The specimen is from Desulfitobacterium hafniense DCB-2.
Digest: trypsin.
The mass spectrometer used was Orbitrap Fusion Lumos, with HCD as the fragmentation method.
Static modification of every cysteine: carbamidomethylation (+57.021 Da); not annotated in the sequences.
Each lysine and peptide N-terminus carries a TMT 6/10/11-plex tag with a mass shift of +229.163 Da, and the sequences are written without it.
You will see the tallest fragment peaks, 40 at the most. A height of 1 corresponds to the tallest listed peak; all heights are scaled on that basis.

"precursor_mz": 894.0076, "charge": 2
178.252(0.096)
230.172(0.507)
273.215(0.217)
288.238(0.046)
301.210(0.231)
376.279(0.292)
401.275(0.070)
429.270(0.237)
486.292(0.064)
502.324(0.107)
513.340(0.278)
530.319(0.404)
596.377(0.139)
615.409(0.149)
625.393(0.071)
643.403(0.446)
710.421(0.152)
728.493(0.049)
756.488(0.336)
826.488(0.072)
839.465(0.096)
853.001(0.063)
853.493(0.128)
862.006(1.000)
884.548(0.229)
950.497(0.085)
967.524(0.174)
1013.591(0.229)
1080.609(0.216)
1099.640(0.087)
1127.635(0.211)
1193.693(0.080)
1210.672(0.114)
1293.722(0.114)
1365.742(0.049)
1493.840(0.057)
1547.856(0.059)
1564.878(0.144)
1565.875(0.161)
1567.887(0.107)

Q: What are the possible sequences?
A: AQTIIQENM(+15.99)HK (secure, 99%)

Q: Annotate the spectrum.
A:
376.279  y1
513.340  y2
301.210  b1
429.270  b2
530.319  b3
643.403  b4
756.488  b5
884.548  b6
1013.591  b7
1127.635  b8
596.377  y3-CH4SO
710.421  y4-CH4SO
839.465  y5-CH4SO
967.524  y6-CH4SO
1080.609  y7-CH4SO
1193.693  y8-CH4SO
625.393  b4-H2O
1210.672  b9-CH4SO
273.215  a1
401.275  a2
502.324  a3
615.409  a4
728.493  a5
1099.640  a8
862.006  parent-CH4SO^2
230.172  tag ion

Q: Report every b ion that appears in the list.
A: b1, b2, b3, b4, b5, b6, b7 and b8.

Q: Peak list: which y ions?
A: y1 and y2.

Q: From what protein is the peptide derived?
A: ATP-dependent zinc metalloprotease FtsH (ftsH, B8FZD0), residues 563 to 573.

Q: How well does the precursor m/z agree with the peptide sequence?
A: That is an error of +10.8 ppm, since the calculated m/z is 893.9979.